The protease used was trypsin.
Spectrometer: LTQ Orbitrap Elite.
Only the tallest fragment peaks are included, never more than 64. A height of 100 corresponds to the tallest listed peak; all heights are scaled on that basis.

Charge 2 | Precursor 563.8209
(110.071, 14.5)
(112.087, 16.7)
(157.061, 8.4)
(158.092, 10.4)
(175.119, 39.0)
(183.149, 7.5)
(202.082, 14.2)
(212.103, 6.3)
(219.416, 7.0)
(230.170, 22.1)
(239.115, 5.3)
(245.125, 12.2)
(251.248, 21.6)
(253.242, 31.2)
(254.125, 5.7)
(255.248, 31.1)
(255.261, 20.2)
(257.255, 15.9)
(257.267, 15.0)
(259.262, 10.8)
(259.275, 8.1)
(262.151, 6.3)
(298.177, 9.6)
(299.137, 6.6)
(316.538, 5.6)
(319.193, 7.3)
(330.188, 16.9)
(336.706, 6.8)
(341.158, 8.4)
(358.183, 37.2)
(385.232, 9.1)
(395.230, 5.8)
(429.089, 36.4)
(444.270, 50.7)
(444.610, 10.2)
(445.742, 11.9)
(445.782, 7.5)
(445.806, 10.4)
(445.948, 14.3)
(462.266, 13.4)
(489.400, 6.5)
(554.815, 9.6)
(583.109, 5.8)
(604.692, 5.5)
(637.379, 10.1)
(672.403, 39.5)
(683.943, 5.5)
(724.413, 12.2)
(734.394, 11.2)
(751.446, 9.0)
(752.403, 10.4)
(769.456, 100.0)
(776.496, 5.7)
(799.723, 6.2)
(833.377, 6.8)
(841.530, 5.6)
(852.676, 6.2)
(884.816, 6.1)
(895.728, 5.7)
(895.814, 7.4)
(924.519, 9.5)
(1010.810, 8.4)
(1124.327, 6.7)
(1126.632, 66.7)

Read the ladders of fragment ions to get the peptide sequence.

Converting the precursor at m/z 563.8209 (2+) to neutral mass gives 1125.627 Da.

We read the y series from the C-terminus, starting from water plus a proton (19.018):
y1 175.119: +156.101 = R
y2 262.151: +87.032 = S
y4 462.266: +200.115 = a gap that could be L/I + S, or T + V
y6 672.403: +210.137 = a gap that could be L/I + P
y7 769.456: +97.053 = P
Between the last y ion and the whole peptide (MH+): 357.18 = residues not identified by this step

The b-ion series, read from the N-terminus, with a start of 1.007 (one proton):
b2 202.082: +201.075 = a gap that could be N + S
b3 358.183: +156.101 = R
b? 752.403: +394.220 = residues not identified by this step
Between the last b ion and the whole peptide (MH+ - H2O): 356.22 = residues not identified by this step

Joining the ladders at b 752.403 and y 462.266: 87.03 = S
Joining the ladders at b 752.403 and y 262.151: 113.09 = L/I

Reading, N- to C-terminus: [201.075]RP[210.137]SLSR (unresolved stretches are given as masses). L is written for L/I.

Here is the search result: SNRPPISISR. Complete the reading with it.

201.075: SN, 201.075 by calculation
210.137: PI, 210.137 by calculation
Total: 1125.625 Da calculated, 1125.627 Da from the precursor.

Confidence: 0.99
Assigned peaks: 769.456 -> y7; 1126.632 -> precursor; 672.403 -> y6; 175.119 -> y1; 358.183 -> b3; 330.188 -> a3; 112.087 -> imm. R-NH3; 202.082 -> b2; 462.266 -> y4; 245.125 -> y2-NH3; 724.413 -> a7; 734.394 -> b7-H2O; 752.403 -> b7; 158.092 -> y1-NH3; 298.177 -> PIS internal; 554.815 -> precursor-H2O++; 385.232 -> y7++; 751.446 -> y7-H2O; 341.158 -> b3-NH3; 336.706 -> y6++; 262.151 -> y2; 395.230 -> PPIS internal